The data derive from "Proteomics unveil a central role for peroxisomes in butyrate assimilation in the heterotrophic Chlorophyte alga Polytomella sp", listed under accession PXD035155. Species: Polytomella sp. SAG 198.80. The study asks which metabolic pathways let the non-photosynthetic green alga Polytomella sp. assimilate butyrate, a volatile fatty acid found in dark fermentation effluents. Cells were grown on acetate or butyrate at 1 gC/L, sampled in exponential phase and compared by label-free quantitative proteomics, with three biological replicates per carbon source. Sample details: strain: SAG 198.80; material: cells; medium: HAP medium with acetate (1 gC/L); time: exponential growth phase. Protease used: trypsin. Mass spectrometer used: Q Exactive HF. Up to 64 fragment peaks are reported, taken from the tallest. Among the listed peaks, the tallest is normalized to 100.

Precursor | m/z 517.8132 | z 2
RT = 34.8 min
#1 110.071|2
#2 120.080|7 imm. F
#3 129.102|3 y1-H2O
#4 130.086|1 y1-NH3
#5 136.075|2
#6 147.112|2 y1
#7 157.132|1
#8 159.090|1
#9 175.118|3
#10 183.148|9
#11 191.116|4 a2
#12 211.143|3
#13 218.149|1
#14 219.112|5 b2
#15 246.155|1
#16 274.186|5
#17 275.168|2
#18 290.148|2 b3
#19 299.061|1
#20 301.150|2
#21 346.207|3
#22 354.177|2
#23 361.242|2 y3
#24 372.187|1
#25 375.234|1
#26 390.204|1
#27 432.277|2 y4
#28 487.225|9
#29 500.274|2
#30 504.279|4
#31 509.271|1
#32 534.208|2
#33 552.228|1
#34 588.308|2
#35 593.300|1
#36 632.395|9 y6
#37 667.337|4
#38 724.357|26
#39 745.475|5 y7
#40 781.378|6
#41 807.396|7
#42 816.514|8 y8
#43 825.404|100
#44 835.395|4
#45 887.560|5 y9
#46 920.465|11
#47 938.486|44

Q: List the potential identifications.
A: FAAILSATLK
Match confidence: 99%

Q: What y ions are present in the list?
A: y1, y3, y4, y6, y7, y8 and y9.

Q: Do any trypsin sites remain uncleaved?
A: Zero.